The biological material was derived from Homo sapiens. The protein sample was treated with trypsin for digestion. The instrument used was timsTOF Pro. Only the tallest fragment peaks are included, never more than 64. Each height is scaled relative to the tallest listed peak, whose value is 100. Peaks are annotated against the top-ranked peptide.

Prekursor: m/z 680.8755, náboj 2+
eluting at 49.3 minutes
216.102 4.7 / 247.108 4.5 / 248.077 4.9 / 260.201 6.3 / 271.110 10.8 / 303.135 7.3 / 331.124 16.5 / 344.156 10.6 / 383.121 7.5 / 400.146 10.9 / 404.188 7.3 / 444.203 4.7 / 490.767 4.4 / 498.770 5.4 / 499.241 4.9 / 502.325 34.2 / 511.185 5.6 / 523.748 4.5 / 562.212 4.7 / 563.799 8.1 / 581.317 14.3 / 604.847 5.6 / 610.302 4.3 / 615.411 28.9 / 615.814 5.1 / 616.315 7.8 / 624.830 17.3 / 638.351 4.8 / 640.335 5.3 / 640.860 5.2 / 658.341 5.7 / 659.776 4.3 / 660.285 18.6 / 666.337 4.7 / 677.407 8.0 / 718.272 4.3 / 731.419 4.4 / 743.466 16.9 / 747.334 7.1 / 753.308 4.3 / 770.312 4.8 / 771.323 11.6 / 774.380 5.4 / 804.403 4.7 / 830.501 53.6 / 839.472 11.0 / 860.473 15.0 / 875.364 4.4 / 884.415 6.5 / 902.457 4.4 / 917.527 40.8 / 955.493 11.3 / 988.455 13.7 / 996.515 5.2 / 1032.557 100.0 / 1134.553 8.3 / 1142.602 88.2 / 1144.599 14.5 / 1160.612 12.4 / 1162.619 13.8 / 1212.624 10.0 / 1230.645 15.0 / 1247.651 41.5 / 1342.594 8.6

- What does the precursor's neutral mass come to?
  Computed: 1359.736 Da. Method: (m/z − 1.00728) × 2.

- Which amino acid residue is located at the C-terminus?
  Lysine (K).

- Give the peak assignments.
  260.201 -> y2; 502.325 -> y4; 615.411 -> y5; 743.466 -> y6; 830.501 -> y7; 917.527 -> y8; 1032.557 -> y9; 1160.612 -> y10; 1247.651 -> y11; 444.203 -> b4; 988.455 -> b9; 1142.602 -> y10-H2O; 1230.645 -> y11-NH3; 615.814 -> y11-NH3^2+; 331.124 -> SQD internal

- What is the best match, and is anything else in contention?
  LSQDSSQIELLK (almost certain, 99%)

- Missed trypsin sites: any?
  None.

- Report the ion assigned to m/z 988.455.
  At m/z 988.455: b9, corresponding to the first 9 residues (LSQDSSQIE), charge 1+.

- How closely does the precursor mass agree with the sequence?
  Theoretical m/z 680.8696; mass error +8.7 ppm.